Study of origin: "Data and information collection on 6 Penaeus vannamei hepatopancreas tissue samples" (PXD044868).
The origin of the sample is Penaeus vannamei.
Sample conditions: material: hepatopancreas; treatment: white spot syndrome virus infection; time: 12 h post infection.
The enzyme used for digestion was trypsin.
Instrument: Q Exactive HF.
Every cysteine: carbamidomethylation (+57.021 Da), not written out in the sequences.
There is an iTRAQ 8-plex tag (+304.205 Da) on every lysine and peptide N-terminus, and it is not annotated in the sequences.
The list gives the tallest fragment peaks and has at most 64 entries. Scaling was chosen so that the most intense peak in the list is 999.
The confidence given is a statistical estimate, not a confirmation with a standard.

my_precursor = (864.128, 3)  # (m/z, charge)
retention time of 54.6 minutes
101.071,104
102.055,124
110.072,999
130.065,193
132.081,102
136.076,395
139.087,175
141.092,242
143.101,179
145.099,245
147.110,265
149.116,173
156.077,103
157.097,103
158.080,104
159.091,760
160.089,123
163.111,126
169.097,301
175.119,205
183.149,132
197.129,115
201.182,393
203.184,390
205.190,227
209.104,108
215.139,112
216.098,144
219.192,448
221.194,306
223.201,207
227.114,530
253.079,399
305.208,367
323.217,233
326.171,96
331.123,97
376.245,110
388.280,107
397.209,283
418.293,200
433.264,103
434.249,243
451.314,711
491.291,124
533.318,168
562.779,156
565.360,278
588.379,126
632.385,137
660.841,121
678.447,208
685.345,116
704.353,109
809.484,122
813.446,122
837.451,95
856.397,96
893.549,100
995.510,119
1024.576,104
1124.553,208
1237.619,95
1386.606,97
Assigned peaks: 451.314 = y1, 565.360 = y2, 678.447 = y3, 809.484 = y4, 1024.576 = y6, 491.291 = b1, 995.510 = b6, 1124.553 = b7, 101.071 = immonium Q, 102.055 = immonium E, 159.091 = immonium W
Call: WSSTTQELTEVSQMLNK (99%)
Elemental formula: C98[13C]14H184N28[15N]2O37S; Calculated mass: 2589.3570 Da; Matched intensity: 21%; Backbone bonds with an ion: 8 of 16; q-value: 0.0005